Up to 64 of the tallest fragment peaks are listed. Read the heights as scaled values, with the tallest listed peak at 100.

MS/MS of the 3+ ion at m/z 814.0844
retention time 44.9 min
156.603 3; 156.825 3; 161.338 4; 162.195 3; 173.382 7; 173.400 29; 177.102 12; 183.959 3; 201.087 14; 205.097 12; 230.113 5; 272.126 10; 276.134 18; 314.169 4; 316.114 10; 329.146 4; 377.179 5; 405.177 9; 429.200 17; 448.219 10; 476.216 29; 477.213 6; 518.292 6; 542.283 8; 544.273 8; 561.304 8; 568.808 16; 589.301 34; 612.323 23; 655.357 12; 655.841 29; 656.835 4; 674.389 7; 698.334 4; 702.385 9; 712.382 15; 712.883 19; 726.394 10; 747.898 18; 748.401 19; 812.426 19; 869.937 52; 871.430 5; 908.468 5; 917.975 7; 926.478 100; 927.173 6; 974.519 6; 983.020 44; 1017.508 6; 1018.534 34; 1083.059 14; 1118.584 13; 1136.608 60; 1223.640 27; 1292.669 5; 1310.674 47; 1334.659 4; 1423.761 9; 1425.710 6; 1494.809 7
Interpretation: GFAEAIIDEAISSPIEAAHTIER, 99%
Modifications: none; Chemical formula: C107H170N28O37; Theoretical neutral mass: 2439.2282 Da; Precursor mass error: +1.3 ppm; From protein: histidine kinase (cssS, A0A0D8FSL2); Location: 262-284; Neutral mass: 2439.231 Da; Stretches of unproven order: G1-F2, P14-I15, E16-A17, T20-R23
Ion assignments: a2 (177.102) | int AE (201.087) | b2 (205.097) | int AEA (272.126) | b3 (276.134) | int DEA (316.114) | b4 (405.177) | int IDEA (429.200) | a5 (448.219) | b5 (476.216) | y4 (518.292) | a6 (561.304) | y10++ (568.808) | b6 (589.301) | y11++ (612.323) | y5 (655.357) | y12++ (655.841) | a7 (674.389) | b7 (702.385) | y13++ (712.382) | y13++ isotope (712.883) | y6 (726.394) | y14++ (747.898) | y14++ isotope (748.401) | y15++ (812.426) | y16++ (869.937) | y8-H2O (908.468) | y17-NH3++ (917.975) | y8 (926.478) | y18-NH3++ (974.519) | y18++ (983.020) | y19++ (1018.534) | y20++ (1083.059) | y21++ (1118.584) | y10 (1136.608) | y11 (1223.640) | y12-H2O (1292.669) | y12 (1310.674) | y13 (1423.761) | y14 (1494.809)

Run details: The sample material stems from Ferrimicrobium acidiphilum DSM 19497. The sample: run type: fraction series; strain: DSM 19497; material: cells; fraction: basic reverse phase fraction 10. The proteins underwent trypsin digestion. Run on Orbitrap Fusion, fragmented with HCD.